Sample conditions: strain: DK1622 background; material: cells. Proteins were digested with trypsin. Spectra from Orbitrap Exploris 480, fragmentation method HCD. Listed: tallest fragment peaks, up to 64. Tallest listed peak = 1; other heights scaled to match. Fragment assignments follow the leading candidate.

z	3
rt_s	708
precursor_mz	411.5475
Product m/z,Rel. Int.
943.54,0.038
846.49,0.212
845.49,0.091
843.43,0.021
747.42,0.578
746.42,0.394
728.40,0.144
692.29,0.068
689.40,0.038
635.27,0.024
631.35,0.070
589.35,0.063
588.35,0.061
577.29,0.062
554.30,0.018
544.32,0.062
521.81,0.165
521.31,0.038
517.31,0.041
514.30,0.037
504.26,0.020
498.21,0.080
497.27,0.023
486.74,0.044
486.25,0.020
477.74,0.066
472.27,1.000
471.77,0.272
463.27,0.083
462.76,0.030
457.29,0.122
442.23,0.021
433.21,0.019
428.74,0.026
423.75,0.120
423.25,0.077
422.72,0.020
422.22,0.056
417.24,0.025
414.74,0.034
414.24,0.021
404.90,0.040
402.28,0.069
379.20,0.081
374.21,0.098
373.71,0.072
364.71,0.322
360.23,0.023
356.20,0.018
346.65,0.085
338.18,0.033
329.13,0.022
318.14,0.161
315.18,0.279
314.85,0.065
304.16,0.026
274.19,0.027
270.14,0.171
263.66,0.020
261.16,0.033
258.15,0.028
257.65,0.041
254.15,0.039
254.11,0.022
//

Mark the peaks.
y3 (360.23), y4 (457.29), y5 (544.32), y6 (631.35), y7 (728.40), y7^2 (364.71), y8 (843.43), y8^2 (422.22), y9^2 (486.74), b2 (261.16), y5-H2O^2 (263.66), y7-NH3^2 (356.20), y9-H2O^2 (477.74)

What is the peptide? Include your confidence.
FIEDPSSPGKR - near certain
Apparently also in the isolation window: STVPVGTADKVR, 3+, precursor 410.56. Ions: y2 (274.19), y3 (402.28), y5 (588.35), y7 (746.42), y8 (845.49)